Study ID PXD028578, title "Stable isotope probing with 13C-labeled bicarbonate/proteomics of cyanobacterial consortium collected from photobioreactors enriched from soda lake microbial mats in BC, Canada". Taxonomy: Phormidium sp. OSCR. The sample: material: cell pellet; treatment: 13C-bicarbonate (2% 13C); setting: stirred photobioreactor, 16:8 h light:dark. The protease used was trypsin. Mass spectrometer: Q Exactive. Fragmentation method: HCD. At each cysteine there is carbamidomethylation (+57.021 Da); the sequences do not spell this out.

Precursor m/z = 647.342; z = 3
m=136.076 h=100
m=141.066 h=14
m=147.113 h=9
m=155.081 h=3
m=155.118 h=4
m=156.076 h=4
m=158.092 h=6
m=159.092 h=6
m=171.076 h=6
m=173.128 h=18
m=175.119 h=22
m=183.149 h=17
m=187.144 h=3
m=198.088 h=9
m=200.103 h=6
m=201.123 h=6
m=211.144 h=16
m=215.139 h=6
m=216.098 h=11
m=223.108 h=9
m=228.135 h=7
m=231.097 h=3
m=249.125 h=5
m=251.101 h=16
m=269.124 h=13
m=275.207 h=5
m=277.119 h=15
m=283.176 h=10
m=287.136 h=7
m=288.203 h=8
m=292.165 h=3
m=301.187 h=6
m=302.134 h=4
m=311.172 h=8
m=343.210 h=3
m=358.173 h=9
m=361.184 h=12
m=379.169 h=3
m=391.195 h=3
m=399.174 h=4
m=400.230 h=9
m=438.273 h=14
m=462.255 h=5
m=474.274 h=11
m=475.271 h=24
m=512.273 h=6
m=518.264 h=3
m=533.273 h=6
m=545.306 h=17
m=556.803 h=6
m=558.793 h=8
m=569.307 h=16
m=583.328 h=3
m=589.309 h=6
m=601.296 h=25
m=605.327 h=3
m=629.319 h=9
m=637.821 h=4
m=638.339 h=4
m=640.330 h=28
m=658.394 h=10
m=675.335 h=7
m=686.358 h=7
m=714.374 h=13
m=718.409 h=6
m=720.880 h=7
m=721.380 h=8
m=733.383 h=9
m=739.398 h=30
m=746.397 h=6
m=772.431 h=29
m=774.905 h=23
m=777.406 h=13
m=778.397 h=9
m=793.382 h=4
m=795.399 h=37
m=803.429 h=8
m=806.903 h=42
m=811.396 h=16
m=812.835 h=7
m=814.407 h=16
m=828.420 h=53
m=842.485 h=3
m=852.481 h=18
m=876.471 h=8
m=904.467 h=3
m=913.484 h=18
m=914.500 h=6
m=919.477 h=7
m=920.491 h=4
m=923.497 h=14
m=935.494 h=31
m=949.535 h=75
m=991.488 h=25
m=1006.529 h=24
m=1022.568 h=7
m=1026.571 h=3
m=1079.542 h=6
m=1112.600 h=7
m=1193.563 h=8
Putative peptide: KSGGVGDLNYPLVSDYKK, firm, 99%
Formula: C87H138N22O28
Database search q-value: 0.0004
Peak annotations:
ion	m/z
Imm-Y	136.076
y8	949.535
b9	828.420
y6	739.398
y5	640.330
b7	601.296
b10	991.488
y8²⁺	475.271
y7	852.481
b9-NH3	811.396
y3	438.273
b8	714.374
y1	147.113
int PLVSDY	675.335
y9	1112.600
int PLVSD	512.273
y9²⁺	556.803
y2	275.207
int VSD	302.134
int LNY	391.195